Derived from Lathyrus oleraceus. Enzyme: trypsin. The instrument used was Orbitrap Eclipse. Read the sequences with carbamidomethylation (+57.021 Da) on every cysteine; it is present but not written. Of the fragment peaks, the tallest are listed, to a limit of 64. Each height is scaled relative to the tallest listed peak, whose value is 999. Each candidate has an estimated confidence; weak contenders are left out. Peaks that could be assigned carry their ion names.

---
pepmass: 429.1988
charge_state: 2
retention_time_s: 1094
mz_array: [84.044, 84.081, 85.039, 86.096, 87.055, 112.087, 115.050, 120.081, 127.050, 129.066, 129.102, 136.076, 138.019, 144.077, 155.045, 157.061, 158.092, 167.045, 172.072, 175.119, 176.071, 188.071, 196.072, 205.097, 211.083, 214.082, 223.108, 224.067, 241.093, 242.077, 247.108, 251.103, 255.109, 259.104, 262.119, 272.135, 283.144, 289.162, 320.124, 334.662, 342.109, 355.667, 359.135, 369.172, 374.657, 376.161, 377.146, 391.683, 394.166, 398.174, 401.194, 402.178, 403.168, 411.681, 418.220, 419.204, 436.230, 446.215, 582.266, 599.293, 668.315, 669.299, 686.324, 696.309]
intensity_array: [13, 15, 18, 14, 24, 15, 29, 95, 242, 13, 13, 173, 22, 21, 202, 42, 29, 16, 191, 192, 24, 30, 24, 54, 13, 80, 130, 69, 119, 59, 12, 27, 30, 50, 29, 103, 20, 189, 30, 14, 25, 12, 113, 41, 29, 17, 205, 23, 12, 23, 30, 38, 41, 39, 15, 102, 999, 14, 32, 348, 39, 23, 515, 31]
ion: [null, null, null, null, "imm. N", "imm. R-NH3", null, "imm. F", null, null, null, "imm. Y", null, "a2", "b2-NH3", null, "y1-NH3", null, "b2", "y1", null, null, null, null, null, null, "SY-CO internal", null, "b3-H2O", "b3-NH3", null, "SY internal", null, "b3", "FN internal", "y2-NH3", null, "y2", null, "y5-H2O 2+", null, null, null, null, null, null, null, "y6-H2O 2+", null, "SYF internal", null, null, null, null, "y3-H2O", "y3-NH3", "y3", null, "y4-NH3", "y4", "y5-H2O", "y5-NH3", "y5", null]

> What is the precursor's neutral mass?
The expression (m/z − 1.00728) × 2 evaluates to 856.383 Da.

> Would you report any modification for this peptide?
No, none to report.

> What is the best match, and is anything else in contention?
GNSYFNR
Match confidence: 0.99

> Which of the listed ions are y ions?
y1, y2, y3, y4 and y5.

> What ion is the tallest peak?
Ion y3 is the peak at m/z 436.230: the last 3 residues (FNR), charge 1+.

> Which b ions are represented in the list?
b2 and b3.